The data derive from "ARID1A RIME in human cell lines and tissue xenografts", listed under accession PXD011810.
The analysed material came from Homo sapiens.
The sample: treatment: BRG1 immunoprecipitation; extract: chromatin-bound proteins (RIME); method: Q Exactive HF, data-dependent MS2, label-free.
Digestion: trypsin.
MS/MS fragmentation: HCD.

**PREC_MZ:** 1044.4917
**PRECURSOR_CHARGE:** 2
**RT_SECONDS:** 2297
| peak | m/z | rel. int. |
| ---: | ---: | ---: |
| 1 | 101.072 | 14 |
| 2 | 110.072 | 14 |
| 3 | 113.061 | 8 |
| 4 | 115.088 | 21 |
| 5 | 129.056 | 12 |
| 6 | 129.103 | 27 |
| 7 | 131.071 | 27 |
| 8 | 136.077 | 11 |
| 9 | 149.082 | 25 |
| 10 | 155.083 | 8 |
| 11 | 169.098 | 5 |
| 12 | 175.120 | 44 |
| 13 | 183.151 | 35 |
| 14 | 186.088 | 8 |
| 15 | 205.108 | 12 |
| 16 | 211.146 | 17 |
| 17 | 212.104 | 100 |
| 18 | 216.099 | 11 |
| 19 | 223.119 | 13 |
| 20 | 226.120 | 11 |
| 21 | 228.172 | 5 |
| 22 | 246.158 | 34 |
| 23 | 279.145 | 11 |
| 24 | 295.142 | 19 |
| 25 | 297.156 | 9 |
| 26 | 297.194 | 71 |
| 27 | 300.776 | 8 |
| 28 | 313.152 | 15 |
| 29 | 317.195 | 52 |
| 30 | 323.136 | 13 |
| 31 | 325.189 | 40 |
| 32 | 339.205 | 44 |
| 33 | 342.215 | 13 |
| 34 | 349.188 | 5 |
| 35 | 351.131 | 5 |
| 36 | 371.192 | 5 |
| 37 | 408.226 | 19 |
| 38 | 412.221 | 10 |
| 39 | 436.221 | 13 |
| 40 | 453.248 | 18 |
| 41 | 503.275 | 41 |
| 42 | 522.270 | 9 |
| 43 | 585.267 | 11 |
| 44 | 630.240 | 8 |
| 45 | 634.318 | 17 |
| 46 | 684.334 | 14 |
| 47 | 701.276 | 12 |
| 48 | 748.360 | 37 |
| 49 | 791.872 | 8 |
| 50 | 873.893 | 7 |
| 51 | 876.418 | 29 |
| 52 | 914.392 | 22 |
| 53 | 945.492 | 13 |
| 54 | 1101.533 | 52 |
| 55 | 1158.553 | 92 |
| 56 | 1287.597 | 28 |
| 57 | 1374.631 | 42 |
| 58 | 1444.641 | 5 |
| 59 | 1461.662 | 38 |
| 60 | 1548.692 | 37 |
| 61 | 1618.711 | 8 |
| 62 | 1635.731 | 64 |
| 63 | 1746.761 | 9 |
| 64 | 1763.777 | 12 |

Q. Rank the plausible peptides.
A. GGPLQSSSSEGPQQNMWAAR (99%)

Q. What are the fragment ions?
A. 101.072 (immonium Q) | 155.083 (GP internal) | 175.120 (y1) | 183.151 (PL-28 internal) | 211.146 (PL internal) | 212.104 (b3) | 216.099 (QS internal) | 226.120 (PQ internal) | 246.158 (y2) | 297.194 (a4) | 317.195 (y3) | 325.189 (b4) | 339.205 (PLQ internal) | 436.221 (b5-17) | 453.248 (b5) | 503.275 (y4) | 522.270 (b6-18) | 634.318 (y5) | 748.360 (y6) | 876.418 (y7) | 1101.533 (y9) | 1158.553 (y10) | 1287.597 (y11) | 1374.631 (y12) | 1444.641 (y13-17) | 1461.662 (y13) | 1548.692 (y14) | 1618.711 (y15-17) | 1635.731 (y15) | 1746.761 (y16-17) | 1763.777 (y16)

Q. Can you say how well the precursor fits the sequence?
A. The calculated m/z is 1044.4818, so the error is +9.5 ppm.